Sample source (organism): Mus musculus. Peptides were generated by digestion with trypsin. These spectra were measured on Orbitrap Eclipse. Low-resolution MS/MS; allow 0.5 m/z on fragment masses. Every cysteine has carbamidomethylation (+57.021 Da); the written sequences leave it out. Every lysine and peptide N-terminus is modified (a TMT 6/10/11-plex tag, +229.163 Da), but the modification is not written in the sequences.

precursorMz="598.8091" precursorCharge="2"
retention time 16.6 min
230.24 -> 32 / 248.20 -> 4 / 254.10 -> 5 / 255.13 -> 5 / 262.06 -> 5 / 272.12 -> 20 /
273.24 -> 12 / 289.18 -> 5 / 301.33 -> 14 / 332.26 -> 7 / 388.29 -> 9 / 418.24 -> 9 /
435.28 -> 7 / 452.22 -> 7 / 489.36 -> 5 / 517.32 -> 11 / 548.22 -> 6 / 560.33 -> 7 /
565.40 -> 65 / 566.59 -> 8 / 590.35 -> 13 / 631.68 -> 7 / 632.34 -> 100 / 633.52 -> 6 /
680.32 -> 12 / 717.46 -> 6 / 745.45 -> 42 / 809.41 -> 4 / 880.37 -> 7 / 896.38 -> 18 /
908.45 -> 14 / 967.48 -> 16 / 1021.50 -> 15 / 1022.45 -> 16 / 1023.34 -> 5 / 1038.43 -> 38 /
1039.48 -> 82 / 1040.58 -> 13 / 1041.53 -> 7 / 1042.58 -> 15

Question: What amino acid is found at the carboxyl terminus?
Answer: Residue: arginine (R).

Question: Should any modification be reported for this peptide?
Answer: None to report.

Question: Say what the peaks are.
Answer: 289.18 -> y2 +NR, 452.22 -> y3 +Y, 565.40 -> y4 +I, 680.32 -> y5 +D, 809.41 -> y6 +E, 896.38 -> y7 +S, 301.33 -> b1 +A, 388.29 -> b2 +S, 517.32 -> b3 +E, 632.34 -> b4 +D, 745.45 -> b5 +I, 908.45 -> b6 +Y, 1022.45 -> b7 +N, 272.12 -> y2-17, 435.28 -> y3-17, 548.22 -> y4-17, 489.36 -> a3, 717.46 -> a5, 566.59 -> y4 iso1, 633.52 -> b4 iso1, 1023.34 -> b7 iso1

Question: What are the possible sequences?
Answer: ASEDIYNR
Confidence in the match: confident, 99%